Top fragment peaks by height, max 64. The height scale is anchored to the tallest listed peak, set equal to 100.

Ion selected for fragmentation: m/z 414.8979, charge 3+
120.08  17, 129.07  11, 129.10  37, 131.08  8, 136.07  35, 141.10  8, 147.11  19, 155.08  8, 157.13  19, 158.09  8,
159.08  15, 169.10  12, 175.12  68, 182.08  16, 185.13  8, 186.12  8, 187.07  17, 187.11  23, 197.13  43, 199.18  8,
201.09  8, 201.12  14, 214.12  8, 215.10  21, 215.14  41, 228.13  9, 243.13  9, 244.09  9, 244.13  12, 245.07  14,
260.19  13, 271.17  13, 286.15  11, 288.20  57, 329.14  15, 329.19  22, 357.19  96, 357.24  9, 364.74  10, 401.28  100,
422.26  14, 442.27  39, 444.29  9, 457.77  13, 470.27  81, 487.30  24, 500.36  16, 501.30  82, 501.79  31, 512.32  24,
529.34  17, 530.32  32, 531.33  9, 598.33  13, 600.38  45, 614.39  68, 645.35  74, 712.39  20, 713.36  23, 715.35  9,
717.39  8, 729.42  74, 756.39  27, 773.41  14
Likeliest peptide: REAIQDEILR
Reliability: secure, 99%
PTMs: none
Calculated monoisotopic mass: 1241.6728 Da
Share of listed intensity explained: 48%
Bonds covered: 8 of 9
Taxon: Caenorhabditis elegans
Explained peaks: 175.12 (y1 +R), 288.20 (y2 +L), 401.28 (y3 +I), 530.32 (y4 +E), 645.35 (y5 +D), 773.41 (y6 +Q), 286.15 (b2 +RE), 357.19 (b3 +A), 470.27 (b4 +I), 598.33 (b5 +Q), 158.09 (y1-NH3), 271.17 (y2-NH3), 512.32 (y4-H2O), 756.39 (y6-NH3), 329.19 (a3), 442.27 (a4), 157.13 (AI-CO internal), 185.13 (AI internal), 201.09 (EA internal), 215.14 (EI-CO internal), 243.13 (EI internal), 244.09 (QD internal), 245.07 (DE internal)

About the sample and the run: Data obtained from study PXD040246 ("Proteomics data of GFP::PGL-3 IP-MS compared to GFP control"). The sample was obtained from Caenorhabditis elegans. Sample details: material: embryos; treatment: heat stress (26 °C); extract: GFP-Trap immunoprecipitation. enzyme=trypsin. Peptides were fragmented with HCD and the spectra were recorded on Orbitrap Exploris 480.